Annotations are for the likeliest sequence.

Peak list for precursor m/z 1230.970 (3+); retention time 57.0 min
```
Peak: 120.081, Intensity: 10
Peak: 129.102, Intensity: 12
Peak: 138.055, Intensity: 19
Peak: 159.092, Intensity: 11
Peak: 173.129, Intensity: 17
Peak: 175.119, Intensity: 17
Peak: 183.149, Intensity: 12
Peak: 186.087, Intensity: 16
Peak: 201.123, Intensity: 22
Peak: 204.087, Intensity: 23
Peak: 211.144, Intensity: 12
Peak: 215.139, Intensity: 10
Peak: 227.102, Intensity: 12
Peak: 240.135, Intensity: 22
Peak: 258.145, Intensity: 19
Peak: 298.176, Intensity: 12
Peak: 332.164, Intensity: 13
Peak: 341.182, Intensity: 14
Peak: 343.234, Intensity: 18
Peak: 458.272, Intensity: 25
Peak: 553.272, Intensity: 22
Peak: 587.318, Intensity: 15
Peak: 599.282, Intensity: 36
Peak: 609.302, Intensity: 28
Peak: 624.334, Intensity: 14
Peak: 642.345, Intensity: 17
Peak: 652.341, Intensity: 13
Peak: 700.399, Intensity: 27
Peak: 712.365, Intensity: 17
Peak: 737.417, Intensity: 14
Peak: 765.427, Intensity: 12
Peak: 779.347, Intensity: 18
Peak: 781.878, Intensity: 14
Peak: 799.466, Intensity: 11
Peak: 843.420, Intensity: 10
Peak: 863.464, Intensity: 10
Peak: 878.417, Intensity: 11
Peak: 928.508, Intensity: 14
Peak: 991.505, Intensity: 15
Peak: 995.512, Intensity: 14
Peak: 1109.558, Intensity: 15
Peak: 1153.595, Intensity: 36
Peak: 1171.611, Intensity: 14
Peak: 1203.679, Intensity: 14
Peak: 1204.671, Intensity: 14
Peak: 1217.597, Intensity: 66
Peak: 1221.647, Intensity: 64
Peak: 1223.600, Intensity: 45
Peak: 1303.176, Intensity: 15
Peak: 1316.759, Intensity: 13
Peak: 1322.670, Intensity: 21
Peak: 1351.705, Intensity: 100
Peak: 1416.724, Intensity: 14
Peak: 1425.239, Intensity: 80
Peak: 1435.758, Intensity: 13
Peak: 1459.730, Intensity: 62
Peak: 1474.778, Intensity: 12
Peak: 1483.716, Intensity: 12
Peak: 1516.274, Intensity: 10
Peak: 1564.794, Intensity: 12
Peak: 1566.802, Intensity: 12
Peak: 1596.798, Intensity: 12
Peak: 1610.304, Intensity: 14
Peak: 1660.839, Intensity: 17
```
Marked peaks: 120.081 = Imm-F; 173.129 = a2; 175.119 = y1; 201.123 = b2; 240.135 = b3-H2O; 258.145 = b3; 553.272 = y4; 642.345 = b7-H2O; 652.341 = y5; 765.427 = y6; 995.512 = y8; 1109.558 = y9; 1223.600 = y10; 1303.176 = y22^2+; 1322.670 = y11; 1435.758 = y12; 1459.730 = y25^2+; 1516.274 = y26^2+; 1564.794 = y13; 1566.802 = y27^2+; 1610.304 = y28^2+; 1660.839 = y29^2+
Best match: LSGLTSTLPDTVLSHLFSQEELVNNTELVQSYR [secure]
Modified residues: none; Formula: C162H260N42O56; Calculated mass: 3689.8788 Da; Explained intensity: 32%; Cleavages seen: 18 of 32; From protein: Protein NDRG4 (NDRG4, Q9ULP0); Neutral mass: 3689.888 Da; Order taken from the database: L1-S2, P9-T11, V12-E20, T26-E27, Q30-Y32

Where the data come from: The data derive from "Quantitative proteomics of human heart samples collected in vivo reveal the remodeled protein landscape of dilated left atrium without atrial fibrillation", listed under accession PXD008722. The sample was obtained from Homo sapiens. Experimental condition: material: right atrium biopsy; clinical group: mitral valve regurgitation; fraction: 5. The protein sample was treated with trypsin for digestion. The fragmentation method was HCD, and the measurements were made on Q Exactive.